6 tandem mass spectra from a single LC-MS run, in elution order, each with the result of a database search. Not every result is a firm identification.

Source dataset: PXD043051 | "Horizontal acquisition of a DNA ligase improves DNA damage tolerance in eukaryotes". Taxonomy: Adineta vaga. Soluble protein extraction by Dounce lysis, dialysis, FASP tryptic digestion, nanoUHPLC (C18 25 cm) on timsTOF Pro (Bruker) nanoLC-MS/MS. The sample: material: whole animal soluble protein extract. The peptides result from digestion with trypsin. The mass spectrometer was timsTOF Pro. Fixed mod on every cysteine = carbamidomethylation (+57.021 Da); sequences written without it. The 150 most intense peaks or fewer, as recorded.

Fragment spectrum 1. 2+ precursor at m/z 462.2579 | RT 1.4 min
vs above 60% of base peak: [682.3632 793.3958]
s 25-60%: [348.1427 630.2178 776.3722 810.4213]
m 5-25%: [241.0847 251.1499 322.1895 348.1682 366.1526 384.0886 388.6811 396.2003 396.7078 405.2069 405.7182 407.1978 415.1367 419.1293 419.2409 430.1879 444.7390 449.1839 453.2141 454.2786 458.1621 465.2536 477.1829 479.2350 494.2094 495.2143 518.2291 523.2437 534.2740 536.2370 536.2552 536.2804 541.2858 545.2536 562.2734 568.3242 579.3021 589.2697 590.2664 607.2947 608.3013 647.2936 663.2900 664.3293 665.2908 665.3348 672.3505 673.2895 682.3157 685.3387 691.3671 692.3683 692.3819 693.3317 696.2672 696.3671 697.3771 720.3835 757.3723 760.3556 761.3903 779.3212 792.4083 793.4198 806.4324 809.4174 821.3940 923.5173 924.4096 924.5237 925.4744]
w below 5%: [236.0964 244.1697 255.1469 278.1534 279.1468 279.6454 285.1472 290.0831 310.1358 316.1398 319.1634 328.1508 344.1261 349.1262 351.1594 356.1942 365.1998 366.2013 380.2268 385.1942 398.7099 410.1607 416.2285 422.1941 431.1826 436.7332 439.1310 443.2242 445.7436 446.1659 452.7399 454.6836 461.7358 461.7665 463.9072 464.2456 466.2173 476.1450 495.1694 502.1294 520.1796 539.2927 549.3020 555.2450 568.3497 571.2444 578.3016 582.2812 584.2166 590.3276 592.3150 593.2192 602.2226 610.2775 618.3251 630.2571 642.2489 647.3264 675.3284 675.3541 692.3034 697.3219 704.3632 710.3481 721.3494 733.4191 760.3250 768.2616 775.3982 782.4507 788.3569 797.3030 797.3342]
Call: LQNNHLGK - good
Mass error: +3.0 ppm
Peak labels: y4 = 454.2786 | y5 +N = 568.3242 | y6 +N = 682.3632 | y7 +Q = 810.4213 | y7++ = 405.7182 | b3 +LQN = 356.1942 | b5 +NH = 607.2947 | b6 +L = 720.3835 | y7-NH3 = 793.3958 | b4-NH3 = 453.2141 | b5-NH3 = 590.2664 | a5 = 579.3021 | a6 = 692.3819 | internal NNH = 366.1526 | internal NNHL = 479.2350 | internal QNNH = 494.2094

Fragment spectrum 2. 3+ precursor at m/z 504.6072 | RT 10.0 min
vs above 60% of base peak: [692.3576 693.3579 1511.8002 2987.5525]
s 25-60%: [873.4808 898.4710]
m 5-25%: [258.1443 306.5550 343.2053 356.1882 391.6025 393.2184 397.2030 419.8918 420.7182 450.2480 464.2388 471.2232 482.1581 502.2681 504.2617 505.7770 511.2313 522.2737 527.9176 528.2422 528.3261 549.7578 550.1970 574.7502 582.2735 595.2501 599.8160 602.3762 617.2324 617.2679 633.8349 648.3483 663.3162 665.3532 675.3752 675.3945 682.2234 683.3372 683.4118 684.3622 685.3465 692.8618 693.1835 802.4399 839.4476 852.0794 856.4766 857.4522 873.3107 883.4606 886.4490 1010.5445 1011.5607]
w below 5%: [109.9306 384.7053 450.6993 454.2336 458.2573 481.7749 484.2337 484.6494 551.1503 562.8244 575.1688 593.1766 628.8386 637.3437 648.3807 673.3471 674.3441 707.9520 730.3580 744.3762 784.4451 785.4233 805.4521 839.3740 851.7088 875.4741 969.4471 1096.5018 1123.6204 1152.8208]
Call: KEMLHAQEEIKR - good
Mass error: +4.7 ppm
Peak labels: y6 = 802.4399 | y7 +A = 873.4808 | y8 +H = 1010.5445 | y9 +L = 1123.6204 | y11++ +EM = 692.3576 | b2 +KE = 258.1443 | b4 +ML = 502.2681 | b8++ = 484.2337 | b9 +E = 1096.5018 | y6-H2O = 784.4451 | y6-NH3 = 785.4233 | y6-NH3++ = 393.2184 | y11-H2O++ = 683.3372 | p = 1511.8002 | internal LHAQ = 450.2480 | internal EMLH = 511.2313 | y11++ iso1 = 692.8618

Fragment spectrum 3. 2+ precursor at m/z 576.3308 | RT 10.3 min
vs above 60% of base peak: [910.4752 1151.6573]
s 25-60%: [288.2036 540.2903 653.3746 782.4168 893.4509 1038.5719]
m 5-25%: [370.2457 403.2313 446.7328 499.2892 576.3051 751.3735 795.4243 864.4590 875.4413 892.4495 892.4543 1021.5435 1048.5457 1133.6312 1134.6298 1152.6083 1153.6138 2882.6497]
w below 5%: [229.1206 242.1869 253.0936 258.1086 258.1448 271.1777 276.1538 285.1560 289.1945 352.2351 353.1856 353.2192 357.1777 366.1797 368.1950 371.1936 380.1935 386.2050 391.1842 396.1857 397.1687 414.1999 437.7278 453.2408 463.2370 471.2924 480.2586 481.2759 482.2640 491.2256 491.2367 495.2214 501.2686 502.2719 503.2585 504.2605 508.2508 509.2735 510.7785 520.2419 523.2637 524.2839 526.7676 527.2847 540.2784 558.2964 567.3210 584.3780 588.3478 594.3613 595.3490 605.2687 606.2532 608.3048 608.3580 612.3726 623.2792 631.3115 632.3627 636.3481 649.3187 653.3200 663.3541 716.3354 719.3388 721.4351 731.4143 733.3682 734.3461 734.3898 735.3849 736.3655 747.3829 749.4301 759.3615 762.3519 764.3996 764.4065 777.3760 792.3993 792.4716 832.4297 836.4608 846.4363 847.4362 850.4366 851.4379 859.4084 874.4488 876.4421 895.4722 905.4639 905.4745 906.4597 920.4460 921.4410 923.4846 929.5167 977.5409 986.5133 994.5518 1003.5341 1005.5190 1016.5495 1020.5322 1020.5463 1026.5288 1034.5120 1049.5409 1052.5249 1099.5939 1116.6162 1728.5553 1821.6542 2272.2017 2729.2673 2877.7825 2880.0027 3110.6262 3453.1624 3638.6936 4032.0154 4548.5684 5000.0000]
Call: LKQEIHDLR - firm
Mass error: +1.0 ppm
Peak labels: y2 +LR = 288.2036 | y3 +D = 403.2313 | y4 +H = 540.2903 | y5 +I = 653.3746 | y6 +E = 782.4168 | y7 +Q = 910.4752 | y8 +K = 1038.5719 | b2 +LK = 242.1869 | b3 +Q = 370.2457 | b4 +E = 499.2892 | b5 +I = 612.3726 | b6 +H = 749.4301 | b7 +D = 864.4590 | b8 +L = 977.5409 | y2-NH3 = 271.1777 | y3-NH3 = 386.2050 | y4-NH3 = 523.2637 | y5-NH3 = 636.3481 | y6-H2O = 764.3996 | y7-NH3 = 893.4509 | y7-H2O++ = 446.7328 | y8-NH3 = 1021.5435 | y8-H2O++ = 510.7785 | b3-H2O = 352.2351 | b3-NH3 = 353.2192 | b4-H2O = 481.2759 | b4-NH3 = 482.2640 | b5-H2O = 594.3613 | b5-NH3 = 595.3490 | b6-H2O = 731.4143 | a4 = 471.2924 | a5 = 584.3780 | a6 = 721.4351 | a7 = 836.4608 | p-H2O++ = 567.3210 | p = 1151.6573 | internal DL = 229.1206 | internal HD = 253.0936 | internal QE = 258.1086 | internal QEI-H2O = 353.1856 | internal IHD = 366.1797 | internal QEI = 371.1936 | internal EIH = 380.1935 | internal EIHD = 495.2214 | internal QEIH = 508.2508

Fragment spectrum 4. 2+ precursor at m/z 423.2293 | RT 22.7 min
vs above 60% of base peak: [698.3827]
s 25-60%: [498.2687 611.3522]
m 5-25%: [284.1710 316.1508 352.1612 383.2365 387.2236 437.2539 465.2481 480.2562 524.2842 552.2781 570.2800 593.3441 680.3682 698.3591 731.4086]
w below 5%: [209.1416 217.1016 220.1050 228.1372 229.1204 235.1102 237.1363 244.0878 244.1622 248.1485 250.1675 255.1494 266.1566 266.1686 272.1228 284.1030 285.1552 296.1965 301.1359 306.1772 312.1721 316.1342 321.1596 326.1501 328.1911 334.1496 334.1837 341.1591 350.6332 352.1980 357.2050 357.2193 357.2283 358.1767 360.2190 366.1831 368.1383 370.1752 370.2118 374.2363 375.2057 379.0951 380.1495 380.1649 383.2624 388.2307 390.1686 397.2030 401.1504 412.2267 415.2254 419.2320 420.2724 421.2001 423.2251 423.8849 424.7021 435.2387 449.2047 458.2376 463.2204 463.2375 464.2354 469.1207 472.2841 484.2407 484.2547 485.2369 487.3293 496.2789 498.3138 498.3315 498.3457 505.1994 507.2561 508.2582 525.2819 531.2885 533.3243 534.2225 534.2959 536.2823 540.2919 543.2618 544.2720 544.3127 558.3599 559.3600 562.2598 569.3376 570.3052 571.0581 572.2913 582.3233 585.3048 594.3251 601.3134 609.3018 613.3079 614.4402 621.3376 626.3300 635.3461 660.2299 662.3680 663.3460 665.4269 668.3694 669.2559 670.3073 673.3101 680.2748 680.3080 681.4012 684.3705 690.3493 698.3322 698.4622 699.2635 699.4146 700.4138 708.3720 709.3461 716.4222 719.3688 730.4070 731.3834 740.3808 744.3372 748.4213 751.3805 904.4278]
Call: FSIDVHK - fair
Peak labels: y2 +HK = 284.1710 | y3 +V = 383.2365 | y4 +D = 498.2687 | y5 +I = 611.3522 | y5++ = 306.1772 | y6 +S = 698.3827 | b2 +FS = 235.1102 | b4 +ID = 463.2204 | y4-H2O = 480.2562 | y5-H2O = 593.3441 | y5-NH3 = 594.3251 | y6-H2O = 680.3682 | b5-H2O = 544.2720 | internal VH-CO = 209.1416 | internal ID = 229.1204 | internal VH = 237.1363 | internal SID = 316.1508 | internal DVH = 352.1612 | internal IDVH = 465.2481

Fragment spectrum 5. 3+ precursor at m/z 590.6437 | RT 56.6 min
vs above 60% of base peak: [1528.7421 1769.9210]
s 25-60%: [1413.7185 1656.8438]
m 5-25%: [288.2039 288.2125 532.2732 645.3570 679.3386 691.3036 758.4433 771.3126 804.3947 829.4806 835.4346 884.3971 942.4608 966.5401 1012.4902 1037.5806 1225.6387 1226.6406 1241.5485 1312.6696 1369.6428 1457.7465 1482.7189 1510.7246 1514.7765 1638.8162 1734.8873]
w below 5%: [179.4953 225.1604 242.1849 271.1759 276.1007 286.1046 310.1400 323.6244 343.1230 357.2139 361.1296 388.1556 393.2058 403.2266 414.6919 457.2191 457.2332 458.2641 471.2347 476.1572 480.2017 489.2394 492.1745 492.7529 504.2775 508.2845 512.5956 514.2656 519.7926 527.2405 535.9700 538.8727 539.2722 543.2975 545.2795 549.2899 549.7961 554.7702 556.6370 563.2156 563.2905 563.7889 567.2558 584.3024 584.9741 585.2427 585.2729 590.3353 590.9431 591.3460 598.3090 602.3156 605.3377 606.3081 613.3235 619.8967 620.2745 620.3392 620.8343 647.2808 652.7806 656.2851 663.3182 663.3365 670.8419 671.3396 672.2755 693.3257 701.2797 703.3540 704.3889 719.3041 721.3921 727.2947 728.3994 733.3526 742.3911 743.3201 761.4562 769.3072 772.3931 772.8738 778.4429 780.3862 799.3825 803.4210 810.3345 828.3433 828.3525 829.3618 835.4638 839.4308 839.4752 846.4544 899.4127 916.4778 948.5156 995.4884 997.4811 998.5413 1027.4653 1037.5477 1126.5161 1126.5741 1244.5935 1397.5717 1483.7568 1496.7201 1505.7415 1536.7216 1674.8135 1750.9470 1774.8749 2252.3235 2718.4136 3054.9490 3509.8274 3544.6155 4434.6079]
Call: LKDTSGMAHALLEDLR - firm
Mass error: -2.8 ppm
Peak labels: y2 +LR = 288.2039 | y3 +D = 403.2266 | y4 +E = 532.2732 | y5 +L = 645.3570 | y6 +L = 758.4433 | y7 +A = 829.4806 | y8 +H = 966.5401 | y9 +A = 1037.5806 | y11 +GM = 1225.6387 | y11++ = 613.3235 | y12 +S = 1312.6696 | y13 +T = 1413.7185 | y14 +D = 1528.7421 | y15 +K = 1656.8438 | b2 +LK = 242.1849 | b3 +D = 357.2139 | b4 +T = 458.2641 | b6 +SG = 602.3156 | b7 +M = 733.3526 | b8 +A = 804.3947 | b9++ +H = 471.2347 | b10 +A = 1012.4902 | b11++ +L = 563.2905 | b14 +LED = 1482.7189 | y2-NH3 = 271.1759 | y4-H2O = 514.2656 | y14-H2O = 1510.7246 | y15-H2O = 1638.8162 | b2-NH3 = 225.1604 | b6-H2O = 584.3024 | p-NH3+++ = 584.9741 | p = 1769.9210 | internal SGM = 276.1007 | b11++ iso1 = 563.7889 | y11 iso1 = 1226.6406

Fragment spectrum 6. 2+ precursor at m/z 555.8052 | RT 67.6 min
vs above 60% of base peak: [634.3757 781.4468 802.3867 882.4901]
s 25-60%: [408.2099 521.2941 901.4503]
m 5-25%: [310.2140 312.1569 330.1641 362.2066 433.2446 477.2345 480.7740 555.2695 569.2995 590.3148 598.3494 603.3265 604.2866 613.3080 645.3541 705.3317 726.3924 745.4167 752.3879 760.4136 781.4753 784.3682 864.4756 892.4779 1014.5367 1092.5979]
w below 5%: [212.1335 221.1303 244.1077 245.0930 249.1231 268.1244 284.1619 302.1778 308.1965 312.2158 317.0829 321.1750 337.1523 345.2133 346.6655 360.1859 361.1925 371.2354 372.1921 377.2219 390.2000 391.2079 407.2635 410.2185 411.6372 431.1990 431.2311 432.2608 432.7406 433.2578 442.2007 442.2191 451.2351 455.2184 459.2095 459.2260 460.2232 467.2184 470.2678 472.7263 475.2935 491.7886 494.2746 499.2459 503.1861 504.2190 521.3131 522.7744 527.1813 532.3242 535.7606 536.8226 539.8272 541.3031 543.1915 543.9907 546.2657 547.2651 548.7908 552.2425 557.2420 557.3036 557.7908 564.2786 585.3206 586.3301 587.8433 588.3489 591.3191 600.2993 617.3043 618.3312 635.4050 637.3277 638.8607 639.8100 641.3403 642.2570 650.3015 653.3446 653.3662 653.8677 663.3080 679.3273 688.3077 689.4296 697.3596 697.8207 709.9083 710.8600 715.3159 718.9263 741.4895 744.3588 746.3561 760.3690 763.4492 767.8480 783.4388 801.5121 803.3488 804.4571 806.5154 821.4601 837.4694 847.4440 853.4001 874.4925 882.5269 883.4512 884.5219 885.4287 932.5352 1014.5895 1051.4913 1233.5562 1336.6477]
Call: DLTFLISSSK - good
Mass error: -0.9 ppm
Peak labels: y3 +SSK = 321.1750 | y4 +S = 408.2099 | y5 +I = 521.2941 | y6 +L = 634.3757 | y7 +F = 781.4468 | y8 +T = 882.4901 | b3 +DLT = 330.1641 | b4 +F = 477.2345 | b5 +L = 590.3148 | y4-H2O = 390.2000 | y7-H2O = 763.4492 | y8-H2O = 864.4756 | y8-H2O++ = 432.7406 | y8-NH3++ = 433.2446 | b3-H2O = 312.1569 | b4-H2O = 459.2260 | internal TF = 249.1231 | internal LTF = 362.2066 | internal LTFL = 475.2935 | b5 iso1 = 591.3191